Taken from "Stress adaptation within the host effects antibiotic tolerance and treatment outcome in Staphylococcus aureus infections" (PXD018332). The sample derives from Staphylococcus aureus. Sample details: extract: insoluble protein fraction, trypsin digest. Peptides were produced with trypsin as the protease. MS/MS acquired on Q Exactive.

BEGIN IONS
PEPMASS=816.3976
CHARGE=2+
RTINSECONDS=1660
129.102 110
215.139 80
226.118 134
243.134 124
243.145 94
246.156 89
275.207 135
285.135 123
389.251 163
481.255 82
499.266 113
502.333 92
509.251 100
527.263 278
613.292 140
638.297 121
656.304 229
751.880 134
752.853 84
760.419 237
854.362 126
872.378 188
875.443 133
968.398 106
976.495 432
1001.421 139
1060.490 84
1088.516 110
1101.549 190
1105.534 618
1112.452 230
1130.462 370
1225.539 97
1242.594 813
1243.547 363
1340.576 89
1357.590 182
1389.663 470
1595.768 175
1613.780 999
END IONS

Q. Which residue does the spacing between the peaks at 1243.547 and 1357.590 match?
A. Difference 114.043, in line with asparagine (N) (residue mass 114.043).

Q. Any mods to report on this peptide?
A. The answer is no.

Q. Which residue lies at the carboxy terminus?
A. Lysine, written K.

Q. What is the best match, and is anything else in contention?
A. ELFHETDEEINKK [0.99]

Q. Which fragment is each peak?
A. 1242.594: y10, 1105.534: y9, 1389.663: y11, 976.495: y8, 1130.462: b9, 1243.547: b10, 527.263: b4, 760.419: y6, 1112.452: b9-H2O, 656.304: b5, 872.378: b7, 1357.590: b11, 389.251: y3, 613.292: y10-NH3²⁺, 1001.421: b8, 275.207: y2, 751.880: y12²⁺, 875.443: y7, 854.362: b7-H2O, 243.134: b2, 285.135: int FH, 638.297: b5-H2O, 499.266: a4, 1088.516: y9-NH3, 129.102: y1-H2O, 509.251: b4-H2O, 1225.539: b10-H2O, 243.145: int NK, 502.333: y4, 215.139: a2